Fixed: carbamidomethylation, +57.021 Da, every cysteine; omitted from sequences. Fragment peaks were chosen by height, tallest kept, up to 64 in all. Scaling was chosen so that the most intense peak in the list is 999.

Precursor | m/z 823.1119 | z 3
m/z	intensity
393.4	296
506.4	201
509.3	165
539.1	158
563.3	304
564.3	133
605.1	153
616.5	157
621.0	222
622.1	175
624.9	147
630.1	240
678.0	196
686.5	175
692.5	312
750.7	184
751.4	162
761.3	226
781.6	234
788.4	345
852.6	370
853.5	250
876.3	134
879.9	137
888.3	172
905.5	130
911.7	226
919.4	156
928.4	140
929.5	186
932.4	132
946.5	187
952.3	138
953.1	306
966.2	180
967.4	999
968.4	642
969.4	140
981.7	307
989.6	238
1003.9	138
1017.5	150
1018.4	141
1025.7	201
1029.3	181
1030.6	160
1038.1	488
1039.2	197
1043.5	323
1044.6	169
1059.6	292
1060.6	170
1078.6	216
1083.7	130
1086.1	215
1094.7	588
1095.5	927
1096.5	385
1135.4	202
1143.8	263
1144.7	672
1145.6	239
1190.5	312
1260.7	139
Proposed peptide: QNLSK[+4.0251]EELIAELQDCEGLIVR[+6.0201]
How sure: very strong
Modifications: a SILAC label on K5 and a heavy SILAC label on R21
Formula: C98[13C]6H173[2H]4N29O37S
Error: +4.3 ppm
Matched intensity: 50%
Bonds covered: 11 of 20
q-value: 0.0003
Protein: D-3-phosphoglycerate dehydrogenase (PHGDH, O43175)
Location: 34-54
Peak identities:
| m/z | ion |
|---|---|
| 967.4 | y8+ |
| 1095.5 | y9+ |
| 968.4 | y8+ isotope |
| 1094.7 | b19++ |
| 1038.1 | b18++ |
| 1096.5 | y9+ isotope |
| 852.6 | y7+ |
| 692.5 | y6+ |
| 981.7 | b17++ |
| 953.1 | b16++ |
| 563.3 | y5+ |
| 393.4 | y3+ |
| 1059.6 | b9+ |
| 853.5 | y7+ isotope |
| 761.3 | y13++ |
| 1078.6 | y9-NH3+ |
| 506.4 | y4+ |
| 946.5 | b8+ |
| 929.5 | b8-NH3+ |
| 1060.6 | b9+ isotope |
| 605.1 | y10++ |
| 928.4 | b8-H2O+ |
| 564.3 | y5+ isotope |

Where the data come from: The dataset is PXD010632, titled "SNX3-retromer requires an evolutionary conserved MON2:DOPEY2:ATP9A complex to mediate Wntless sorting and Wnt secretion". The sample was sourced from Homo sapiens. Sample conditions: strain: RPE-1; material: cell lysate; extract: GFP nanotrap immunoprecipitation; silac channels: GFP (light), GFP-SNX3 (medium), GFP-SNX12 (heavy). Digestion protease: trypsin. Data were collected with CID fragmentation on LTQ Orbitrap Velos. MS2 resolution: low (0.5 m/z tolerance).